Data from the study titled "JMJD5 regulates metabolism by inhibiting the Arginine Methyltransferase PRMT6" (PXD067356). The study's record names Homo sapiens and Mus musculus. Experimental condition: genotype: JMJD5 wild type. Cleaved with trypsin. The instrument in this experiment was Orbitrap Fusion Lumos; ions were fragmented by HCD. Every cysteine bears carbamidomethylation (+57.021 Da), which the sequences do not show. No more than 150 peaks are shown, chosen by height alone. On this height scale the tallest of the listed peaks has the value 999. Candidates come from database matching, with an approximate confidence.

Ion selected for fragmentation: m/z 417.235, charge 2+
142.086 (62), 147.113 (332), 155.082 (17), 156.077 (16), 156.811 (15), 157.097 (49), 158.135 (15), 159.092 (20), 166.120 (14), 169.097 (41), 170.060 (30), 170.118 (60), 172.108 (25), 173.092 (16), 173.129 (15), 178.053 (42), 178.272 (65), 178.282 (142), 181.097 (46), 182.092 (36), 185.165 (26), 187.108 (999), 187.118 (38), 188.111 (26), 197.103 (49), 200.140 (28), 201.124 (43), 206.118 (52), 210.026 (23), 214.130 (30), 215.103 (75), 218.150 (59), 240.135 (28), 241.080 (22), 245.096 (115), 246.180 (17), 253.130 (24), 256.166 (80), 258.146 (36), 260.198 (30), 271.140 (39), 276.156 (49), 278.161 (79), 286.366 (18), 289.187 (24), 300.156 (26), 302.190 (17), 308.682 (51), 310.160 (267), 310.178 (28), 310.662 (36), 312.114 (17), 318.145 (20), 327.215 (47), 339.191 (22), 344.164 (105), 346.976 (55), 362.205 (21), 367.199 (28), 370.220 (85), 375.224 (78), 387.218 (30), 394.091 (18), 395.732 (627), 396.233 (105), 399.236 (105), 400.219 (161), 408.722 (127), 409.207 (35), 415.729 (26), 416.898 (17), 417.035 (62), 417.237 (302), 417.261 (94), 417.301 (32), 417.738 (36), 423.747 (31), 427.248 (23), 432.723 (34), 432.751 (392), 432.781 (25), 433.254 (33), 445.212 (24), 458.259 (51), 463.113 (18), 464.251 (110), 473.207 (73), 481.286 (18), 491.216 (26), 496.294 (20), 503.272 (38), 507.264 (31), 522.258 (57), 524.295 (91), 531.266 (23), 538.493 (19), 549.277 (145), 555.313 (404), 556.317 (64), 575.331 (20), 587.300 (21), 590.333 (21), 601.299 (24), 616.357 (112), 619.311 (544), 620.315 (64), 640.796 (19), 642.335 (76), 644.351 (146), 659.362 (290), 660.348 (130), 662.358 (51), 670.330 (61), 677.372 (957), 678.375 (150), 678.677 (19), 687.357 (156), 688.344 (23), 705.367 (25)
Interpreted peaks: 677.372 -> y6 | 147.113 -> y1 | 417.237 -> parent++ | 659.362 -> a6 | 687.357 -> b6 | 678.375 -> y6 M+1 | 660.348 -> y6-NH3 | 408.722 -> parent-NH3++ | 464.251 -> y4 | 524.295 -> b5 | 370.220 -> b3 | 670.330 -> b6-NH3 | 157.097 -> b1 | 417.738 -> parent++ M+1 | 507.264 -> b5-NH3 | 367.199 -> y3 | 310.178 -> y2 | 339.191 -> y6++ | 318.145 -> internal-PGY
Suggested sequence: [Carbamyl]-IGRPGYK (80%)
Precursor neutral mass: 832.455 Da